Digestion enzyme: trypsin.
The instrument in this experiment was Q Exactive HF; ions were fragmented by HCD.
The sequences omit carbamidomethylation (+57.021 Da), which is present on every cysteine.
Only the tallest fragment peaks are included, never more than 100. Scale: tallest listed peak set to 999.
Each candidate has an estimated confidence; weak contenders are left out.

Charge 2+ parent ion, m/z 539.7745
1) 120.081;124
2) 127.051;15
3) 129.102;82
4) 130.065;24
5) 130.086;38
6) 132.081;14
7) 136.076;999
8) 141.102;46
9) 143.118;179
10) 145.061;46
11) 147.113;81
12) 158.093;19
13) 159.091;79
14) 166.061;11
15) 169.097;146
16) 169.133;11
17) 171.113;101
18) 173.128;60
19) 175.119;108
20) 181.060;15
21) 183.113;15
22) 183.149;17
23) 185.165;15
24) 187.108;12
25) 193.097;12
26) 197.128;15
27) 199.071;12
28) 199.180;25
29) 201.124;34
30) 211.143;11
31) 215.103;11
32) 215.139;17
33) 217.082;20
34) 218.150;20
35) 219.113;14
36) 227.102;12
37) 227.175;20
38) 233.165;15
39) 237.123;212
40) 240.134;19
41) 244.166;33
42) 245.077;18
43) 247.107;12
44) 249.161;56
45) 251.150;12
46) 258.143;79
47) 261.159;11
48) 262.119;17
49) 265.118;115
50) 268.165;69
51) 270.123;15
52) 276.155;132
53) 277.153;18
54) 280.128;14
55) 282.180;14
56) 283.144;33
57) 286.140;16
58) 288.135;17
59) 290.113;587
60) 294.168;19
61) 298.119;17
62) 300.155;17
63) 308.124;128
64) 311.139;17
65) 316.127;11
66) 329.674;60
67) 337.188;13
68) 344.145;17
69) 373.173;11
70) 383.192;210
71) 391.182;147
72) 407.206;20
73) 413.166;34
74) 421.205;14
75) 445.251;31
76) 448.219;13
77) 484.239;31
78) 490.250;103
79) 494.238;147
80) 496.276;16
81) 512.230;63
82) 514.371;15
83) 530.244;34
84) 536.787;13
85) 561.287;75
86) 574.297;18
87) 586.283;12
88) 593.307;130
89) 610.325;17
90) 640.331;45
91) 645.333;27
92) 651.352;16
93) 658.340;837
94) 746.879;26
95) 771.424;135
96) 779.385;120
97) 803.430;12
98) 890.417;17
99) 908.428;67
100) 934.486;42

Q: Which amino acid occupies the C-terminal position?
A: K = lysine.

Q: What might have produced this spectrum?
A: {"[Carbamyl]-TYLPAVDEK": 0.90}

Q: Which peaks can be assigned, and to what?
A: imm. Y = 136.076, y6 = 658.340, b2-H2O = 290.113, internal-PAVD = 383.192, internal-AV-CO = 143.118, y3 = 391.182, internal-PA = 169.097, y7 = 771.424, y2 = 276.155, b2 = 308.124, y4 = 490.250, internal-AV = 171.113, y1-H2O = 129.102, y1 = 147.113, y2-H2O = 258.143, y5 = 561.287, internal-PAV = 268.165, y6++ = 329.674, internal-YL-CO = 249.161, b1 = 145.061, internal-PA-CO = 141.102, y6-H2O = 640.331, y8 = 934.486, y1-NH3 = 130.086, internal-DE-CO = 217.082, internal-DE = 245.077, internal-YL = 277.153, internal-VDE = 344.145, internal-LP-CO = 183.149, internal-AVD = 286.140, internal-LPA = 282.180, b3 = 421.205, a2 = 280.128, internal-VD-CO = 187.108, y3-H2O = 373.173, internal-LP = 211.143, internal-VD = 215.103

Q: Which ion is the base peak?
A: Peak m/z 136.076 -> imm. Y: the immonium ion of tyrosine.